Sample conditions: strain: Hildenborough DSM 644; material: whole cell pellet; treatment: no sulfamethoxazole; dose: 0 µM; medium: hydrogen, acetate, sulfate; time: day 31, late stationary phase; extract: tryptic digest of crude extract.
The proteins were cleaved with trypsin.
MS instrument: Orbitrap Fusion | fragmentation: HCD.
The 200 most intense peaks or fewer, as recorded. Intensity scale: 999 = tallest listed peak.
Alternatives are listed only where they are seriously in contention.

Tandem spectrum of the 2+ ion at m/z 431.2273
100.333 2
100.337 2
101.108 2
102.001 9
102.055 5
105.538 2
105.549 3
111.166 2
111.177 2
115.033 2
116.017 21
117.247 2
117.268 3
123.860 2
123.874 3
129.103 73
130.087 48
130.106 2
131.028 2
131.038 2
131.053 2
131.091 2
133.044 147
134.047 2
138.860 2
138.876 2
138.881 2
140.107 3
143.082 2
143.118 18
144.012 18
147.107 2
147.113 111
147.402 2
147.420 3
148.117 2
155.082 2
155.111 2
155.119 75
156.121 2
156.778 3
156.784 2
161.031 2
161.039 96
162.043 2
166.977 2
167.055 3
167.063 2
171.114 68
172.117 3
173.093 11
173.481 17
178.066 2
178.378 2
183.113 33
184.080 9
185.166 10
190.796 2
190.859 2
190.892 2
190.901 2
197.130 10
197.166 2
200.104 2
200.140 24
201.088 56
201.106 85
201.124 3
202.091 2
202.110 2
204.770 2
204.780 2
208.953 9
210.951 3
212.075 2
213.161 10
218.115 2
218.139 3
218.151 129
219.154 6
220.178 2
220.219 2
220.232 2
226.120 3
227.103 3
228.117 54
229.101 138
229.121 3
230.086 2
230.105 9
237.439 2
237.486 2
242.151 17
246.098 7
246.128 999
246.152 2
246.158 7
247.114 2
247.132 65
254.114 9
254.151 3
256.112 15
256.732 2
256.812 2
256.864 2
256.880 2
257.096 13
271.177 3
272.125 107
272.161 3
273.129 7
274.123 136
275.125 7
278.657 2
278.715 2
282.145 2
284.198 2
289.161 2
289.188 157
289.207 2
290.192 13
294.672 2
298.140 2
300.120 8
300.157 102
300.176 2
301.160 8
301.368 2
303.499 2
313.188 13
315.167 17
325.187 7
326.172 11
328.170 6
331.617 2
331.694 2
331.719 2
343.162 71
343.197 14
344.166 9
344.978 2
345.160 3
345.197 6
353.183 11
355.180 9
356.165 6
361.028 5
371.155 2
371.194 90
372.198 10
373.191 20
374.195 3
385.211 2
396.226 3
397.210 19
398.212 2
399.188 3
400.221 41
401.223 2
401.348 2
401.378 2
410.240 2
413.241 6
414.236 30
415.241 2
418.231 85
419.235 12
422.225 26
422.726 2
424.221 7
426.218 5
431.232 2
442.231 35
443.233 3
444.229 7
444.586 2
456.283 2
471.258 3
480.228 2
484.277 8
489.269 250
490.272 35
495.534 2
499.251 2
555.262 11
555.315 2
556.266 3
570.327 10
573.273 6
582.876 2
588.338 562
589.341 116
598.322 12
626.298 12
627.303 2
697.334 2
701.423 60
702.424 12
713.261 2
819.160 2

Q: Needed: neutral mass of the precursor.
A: It comes to 860.440 Da, via (m/z − 1.00728) × 2.

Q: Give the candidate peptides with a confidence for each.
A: C(+57.02)IVAEAAK
Confidence in the match: very high, 99%

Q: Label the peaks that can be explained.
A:
a2 246.128
y6 588.338
y5 489.269
y3 289.188
a1 133.044
b2 274.123
y2 218.151
y6 iso1 589.341
y1 147.113
int(AEA) 272.125
int(VAE) 300.157
int(VAEA) 371.194
y4 418.231
y4-17^2 201.106
y1-18 129.103
int(AEAA) 343.162
int(VA) 171.114
y7 701.423
int(AE) 201.088
y1-17 130.087
y4-18 400.221
y5 iso1 490.272
p-18^2 422.225
y2-18 200.140
b3 373.191
int(VA-28) 143.118
b2-18 256.112
y3 iso1 290.192
b6-18 626.298
y7 iso1 702.424
y4 iso1 419.235
b5-18 555.262
int(AE-28) 173.093
int(VAEA) iso1 372.198
int(IV-28) 185.166
int(IV) 213.161
y6-18 570.327
b3-18 355.180
int(AEAA) iso1 344.166
int(AEA-18) 254.114
int(VAE) iso1 301.160
int(AEA) iso1 273.129
b2 iso1 275.125
b4 444.229
int(IVAE) 413.241
y2 iso1 219.154
a3 345.197
b5 573.273
Imm-E 102.055
b4-18 426.218
y5-18 471.258
y3-18 271.177
y2-17 201.124
b3 iso1 374.195
int(VA) iso1 172.117
b5-18 iso1 556.266
y3-17 272.161
y1-18 iso1 130.106
p^2 431.232
p-18^2 iso1 422.726
int(IVA) 284.198
int(AE) iso1 202.091
y4-18 iso1 401.223
y6^2 294.672
y1 iso1 148.117
Imm-K 101.108
a1 iso1 134.047
int(AA) 143.082
b7-18 697.334
b6-18 iso1 627.303
int(VAE-18) 282.145

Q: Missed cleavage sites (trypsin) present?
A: No site was missed.

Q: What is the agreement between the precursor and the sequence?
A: Computed m/z 431.2286, giving -2.9 ppm error.